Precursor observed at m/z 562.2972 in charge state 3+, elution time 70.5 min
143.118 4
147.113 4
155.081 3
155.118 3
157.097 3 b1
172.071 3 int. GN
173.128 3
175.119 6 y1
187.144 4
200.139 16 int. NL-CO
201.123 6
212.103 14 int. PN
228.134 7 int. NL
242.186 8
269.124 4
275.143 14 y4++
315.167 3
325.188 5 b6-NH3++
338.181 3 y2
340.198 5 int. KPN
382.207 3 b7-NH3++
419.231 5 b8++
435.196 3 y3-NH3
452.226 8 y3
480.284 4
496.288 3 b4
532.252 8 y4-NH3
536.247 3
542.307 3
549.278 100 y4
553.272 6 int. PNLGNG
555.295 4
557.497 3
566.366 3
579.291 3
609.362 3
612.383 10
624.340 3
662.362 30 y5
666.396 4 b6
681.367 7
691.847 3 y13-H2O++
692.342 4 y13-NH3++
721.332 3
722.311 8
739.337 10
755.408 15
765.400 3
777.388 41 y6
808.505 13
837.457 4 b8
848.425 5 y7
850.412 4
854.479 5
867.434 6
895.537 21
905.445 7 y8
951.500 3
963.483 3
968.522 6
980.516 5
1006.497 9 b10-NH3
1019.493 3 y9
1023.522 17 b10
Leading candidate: [Carbamyl]-LKPNLGNGADLPNYR
Conf.: 99%
Formula: C73H117N23O23 | Precursor error: +0.3 ppm | Share of listed intensity explained: 64% | Source protein: Nuclear migration protein nudC (NUDC, Q9Y266) | Precursor neutral mass: 1683.870 Da | Residues the ladder does not order: K2-N4, L5-G6

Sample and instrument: Derived from Homo sapiens. Experimental condition: strain: NB4; material: cells; medium: RPMI-1640; method: label-free nanoLC-MS/MS, Q Exactive, Top10 HCD. Peptides were produced with trypsin as the protease. Fragmented using HCD.